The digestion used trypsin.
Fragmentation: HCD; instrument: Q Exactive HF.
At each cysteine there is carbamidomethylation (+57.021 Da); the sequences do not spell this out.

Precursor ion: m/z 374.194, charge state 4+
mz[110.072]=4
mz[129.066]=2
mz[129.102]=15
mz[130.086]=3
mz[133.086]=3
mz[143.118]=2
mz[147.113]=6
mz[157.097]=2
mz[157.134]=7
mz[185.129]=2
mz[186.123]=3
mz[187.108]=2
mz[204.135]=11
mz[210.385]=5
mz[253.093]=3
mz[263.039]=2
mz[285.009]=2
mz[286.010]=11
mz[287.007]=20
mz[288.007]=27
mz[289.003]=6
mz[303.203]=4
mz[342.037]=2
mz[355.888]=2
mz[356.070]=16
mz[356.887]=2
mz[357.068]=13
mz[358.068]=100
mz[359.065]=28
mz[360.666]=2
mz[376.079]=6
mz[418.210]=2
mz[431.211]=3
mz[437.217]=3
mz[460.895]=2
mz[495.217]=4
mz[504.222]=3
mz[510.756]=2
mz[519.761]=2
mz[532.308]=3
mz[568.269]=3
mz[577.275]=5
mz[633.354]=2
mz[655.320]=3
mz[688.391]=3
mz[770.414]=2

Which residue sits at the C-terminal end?
Lysine, i.e. K.

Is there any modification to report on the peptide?
No.

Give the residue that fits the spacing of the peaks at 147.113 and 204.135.
The two peaks differ by 57.022; this matches glycine (G), residue mass 57.021.

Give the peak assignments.
y1+	147.113
y2+	204.135
y3+	303.203
y6+	532.308
y7+	633.354
y8+	770.414
y10++	519.761
y11++	577.275
y12+++	418.210
y13++	655.320
y13+++	437.217
y14+++	460.895
b2+	185.129
y1-H2O+	129.102
y1-NH3+	130.086
y2-H2O+	186.123
y2-NH3+	187.108
y10-H2O++	510.756
y11-H2O++	568.269
a2+	157.134
immonium H	110.072

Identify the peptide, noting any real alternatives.
- LAGVDHMHTGTAVGK, 0.99

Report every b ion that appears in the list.
b2.

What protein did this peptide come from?
Ribulose bisphosphate carboxylase large chain, chromosomal (cbbL1, Q0K1E0), residues 322 to 336; it is shared, with other genes numbering 1.